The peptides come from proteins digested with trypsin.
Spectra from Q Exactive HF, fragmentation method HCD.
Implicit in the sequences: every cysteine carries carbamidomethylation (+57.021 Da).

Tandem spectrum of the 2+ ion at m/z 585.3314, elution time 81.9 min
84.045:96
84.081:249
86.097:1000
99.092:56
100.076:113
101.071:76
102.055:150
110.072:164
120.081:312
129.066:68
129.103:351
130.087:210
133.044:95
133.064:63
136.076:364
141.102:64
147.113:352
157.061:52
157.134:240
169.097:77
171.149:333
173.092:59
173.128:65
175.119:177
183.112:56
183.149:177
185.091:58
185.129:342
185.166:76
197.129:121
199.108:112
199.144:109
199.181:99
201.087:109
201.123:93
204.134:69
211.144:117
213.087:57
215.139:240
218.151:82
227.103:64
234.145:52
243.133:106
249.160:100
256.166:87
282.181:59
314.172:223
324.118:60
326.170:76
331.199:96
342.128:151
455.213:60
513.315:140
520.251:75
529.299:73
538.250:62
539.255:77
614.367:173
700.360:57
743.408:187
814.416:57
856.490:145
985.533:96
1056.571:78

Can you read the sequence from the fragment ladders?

The 2+ precursor at m/z 585.3314 corresponds to a neutral mass of 1168.648 Da.

Series: y; read from: C-terminus; start: water plus a proton (19.018):
y1 175.119: +156.101 = R
y? 513.315: +338.196 = a gap (residues unknown)
y? 614.367: +101.052 = T
y? 743.408: +129.041 = E
y? 856.490: +113.082 = L/I
y? 985.533: +129.043 = E
y? 1056.571: +71.038 = A
Intact peptide (MH+) less the final y ion: 113.08 = L/I

b ions, from the N-terminus, starting at a proton (1.007):
b2 185.129: +184.122 = possibly A + L/I
b3 314.172: +129.043 = E

The steps fix LAELET{338.196}R, where a mass stands for residues that they leave open. Leu and Ile weigh the same, so both are written L.

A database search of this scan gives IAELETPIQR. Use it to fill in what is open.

Gap 338.196 -> PIQ (338.195)
The peptide's calculated mass is 1168.645 Da.

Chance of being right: 99%
Ion assignments:
175.119,y1
513.315,y4
614.367,y5
743.408,y6
856.490,y7
985.533,y8
1056.571,y9
185.129,b2
314.172,b3
157.134,a2
84.045,E-H2O immonium
86.097,L/I immonium
101.071,Q immonium
102.055,E immonium